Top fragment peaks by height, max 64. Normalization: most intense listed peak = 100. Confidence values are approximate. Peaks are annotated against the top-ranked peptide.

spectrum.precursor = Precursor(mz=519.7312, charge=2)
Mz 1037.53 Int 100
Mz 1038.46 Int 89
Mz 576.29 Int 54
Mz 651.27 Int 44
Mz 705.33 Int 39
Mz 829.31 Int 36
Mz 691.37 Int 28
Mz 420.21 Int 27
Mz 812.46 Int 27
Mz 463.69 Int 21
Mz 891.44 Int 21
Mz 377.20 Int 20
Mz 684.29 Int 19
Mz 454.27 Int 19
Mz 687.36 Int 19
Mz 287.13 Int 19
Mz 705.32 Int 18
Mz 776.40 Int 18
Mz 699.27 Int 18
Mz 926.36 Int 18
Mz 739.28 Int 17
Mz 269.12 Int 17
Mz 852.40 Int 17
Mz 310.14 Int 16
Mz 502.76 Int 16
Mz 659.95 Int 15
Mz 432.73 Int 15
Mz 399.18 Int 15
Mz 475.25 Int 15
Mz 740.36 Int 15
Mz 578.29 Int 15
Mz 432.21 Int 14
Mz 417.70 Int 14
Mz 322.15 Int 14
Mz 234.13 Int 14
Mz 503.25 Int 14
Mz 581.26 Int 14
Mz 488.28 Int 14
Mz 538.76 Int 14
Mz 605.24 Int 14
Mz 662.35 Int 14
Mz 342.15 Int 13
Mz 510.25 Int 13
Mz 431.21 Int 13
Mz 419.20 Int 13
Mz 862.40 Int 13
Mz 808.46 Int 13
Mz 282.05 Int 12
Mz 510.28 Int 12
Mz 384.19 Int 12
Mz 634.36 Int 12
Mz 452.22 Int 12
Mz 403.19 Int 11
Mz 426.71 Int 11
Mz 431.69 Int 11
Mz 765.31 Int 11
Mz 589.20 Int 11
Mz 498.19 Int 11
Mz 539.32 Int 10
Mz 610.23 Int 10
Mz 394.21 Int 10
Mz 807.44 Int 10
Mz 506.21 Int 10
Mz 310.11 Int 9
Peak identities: 475.25 [y3 +HYR]; 576.29 [y4 +T]; 705.33 [y5 +E]; 852.40 [y6 +F]; 426.71 [y6²⁺]; 417.70 [y6-H2O²⁺]
Leading candidate: DAFETHYR
Estimated probability: 0.90
Elemental formula: C46H63N13O15
Calculated mass: 1037.4567 Da
Error: -8.5 ppm
Matched intensity: 12%
Bonds covered: 4 of 7
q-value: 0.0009
Species: Saccharomyces cerevisiae
Neutral mass: 1037.448 Da
Residues whose order the peaks leave open: D1-A2, H6-R8

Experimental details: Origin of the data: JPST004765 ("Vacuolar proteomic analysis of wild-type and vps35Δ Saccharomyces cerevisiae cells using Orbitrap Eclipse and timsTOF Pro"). The sample material stems from Saccharomyces cerevisiae. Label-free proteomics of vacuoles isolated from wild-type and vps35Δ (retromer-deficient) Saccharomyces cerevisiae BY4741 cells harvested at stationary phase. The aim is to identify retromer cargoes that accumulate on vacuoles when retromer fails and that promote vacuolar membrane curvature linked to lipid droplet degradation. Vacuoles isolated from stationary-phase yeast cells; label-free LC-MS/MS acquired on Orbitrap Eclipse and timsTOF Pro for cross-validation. Recorded for this sample: strain: BY4741; material: isolated vacuoles; genotype: wild type; time: stationary phase. Digestion: trypsin.